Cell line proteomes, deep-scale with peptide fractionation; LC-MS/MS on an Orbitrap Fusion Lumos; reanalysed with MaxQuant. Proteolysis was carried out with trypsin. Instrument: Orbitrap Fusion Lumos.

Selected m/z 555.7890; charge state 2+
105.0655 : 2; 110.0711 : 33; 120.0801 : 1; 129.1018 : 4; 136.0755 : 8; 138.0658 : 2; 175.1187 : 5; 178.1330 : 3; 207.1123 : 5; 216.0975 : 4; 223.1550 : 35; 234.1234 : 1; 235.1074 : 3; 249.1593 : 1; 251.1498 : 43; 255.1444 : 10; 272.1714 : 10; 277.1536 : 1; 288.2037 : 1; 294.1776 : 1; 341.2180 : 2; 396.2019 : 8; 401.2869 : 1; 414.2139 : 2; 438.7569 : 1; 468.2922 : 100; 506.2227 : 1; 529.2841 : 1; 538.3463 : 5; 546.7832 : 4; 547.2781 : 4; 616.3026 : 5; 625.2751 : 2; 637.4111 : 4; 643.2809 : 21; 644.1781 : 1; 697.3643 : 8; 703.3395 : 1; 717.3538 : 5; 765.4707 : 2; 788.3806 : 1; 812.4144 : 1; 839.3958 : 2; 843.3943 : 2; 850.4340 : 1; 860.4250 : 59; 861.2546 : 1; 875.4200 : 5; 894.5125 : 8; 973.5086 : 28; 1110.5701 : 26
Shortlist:
#1 HLYNDPVPR, 99%
Mods: none
Monoisotopic mass: 1109.5618 Da
Precursor error: +1.5 ppm
Matched intensity: 84%
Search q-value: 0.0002
Precursor neutral mass: 1109.563 Da
Residues whose order the peaks leave open: N4-D5, P6-V7
Peak identities: 110.0711 -> H immonium, 136.0755 -> Y immonium, 175.1187 -> y1, 223.1550 -> a2, 249.1593 -> int(LY-CO), 251.1498 -> b2, 255.1444 -> y2-NH3, 272.1714 -> y2, 277.1536 -> int(LY), 396.2019 -> b3-H2O, 414.2139 -> b3, 468.2922 -> y4, 506.2227 -> int(LYND), 546.7832 -> p-H2O^2, 547.2781 -> p-NH3^2, 625.2751 -> b5-H2O, 643.2809 -> b5, 697.3643 -> y6, 839.3958 -> b7, 843.3943 -> y7-NH3, 860.4250 -> y7, 973.5086 -> y8, 1110.5701 -> p